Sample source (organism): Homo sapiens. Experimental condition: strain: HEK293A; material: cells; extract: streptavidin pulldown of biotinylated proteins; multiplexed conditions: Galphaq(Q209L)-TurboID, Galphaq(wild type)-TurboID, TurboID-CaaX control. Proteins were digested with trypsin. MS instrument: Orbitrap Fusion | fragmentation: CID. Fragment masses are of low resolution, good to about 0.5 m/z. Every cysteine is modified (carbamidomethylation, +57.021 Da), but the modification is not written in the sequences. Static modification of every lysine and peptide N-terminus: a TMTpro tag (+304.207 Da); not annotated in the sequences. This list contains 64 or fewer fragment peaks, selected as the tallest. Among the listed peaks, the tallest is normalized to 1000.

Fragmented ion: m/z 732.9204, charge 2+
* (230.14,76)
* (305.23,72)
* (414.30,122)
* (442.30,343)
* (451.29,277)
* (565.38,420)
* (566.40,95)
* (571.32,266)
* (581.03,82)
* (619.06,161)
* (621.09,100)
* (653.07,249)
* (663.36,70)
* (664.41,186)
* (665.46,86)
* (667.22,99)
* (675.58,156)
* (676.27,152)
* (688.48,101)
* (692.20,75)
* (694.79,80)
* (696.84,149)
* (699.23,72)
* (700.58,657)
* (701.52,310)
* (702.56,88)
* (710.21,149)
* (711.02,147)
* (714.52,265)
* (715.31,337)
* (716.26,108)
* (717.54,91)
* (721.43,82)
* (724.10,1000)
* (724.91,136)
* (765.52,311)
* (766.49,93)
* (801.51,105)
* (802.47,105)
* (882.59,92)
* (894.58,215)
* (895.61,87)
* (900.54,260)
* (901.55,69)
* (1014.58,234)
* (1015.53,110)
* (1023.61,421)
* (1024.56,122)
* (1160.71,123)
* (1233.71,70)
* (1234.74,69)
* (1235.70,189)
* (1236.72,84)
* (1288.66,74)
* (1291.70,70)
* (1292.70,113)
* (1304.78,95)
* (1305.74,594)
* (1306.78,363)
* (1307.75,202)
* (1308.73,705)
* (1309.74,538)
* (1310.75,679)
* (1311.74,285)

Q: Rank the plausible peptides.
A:
1) HEETVNK (confident, 99%)

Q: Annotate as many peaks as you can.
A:
414.30,a1
442.30,b1
451.29,y1
565.38,y2
566.40,y2 13C
571.32,b2
664.41,y3
665.46,y3 13C
700.58,b3
701.52,b3 13C
724.10,p-H2O^2
765.52,y4
766.49,y4 13C
801.51,b4
882.59,b5-H2O
894.58,y5
895.61,y5 13C
900.54,b5
901.55,b5 13C
1014.58,b6
1015.53,b6 13C
1023.61,y6
1024.56,y6 13C

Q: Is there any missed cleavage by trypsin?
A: No missed cleavages.

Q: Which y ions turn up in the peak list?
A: y1, y2, y3, y4, y5 and y6.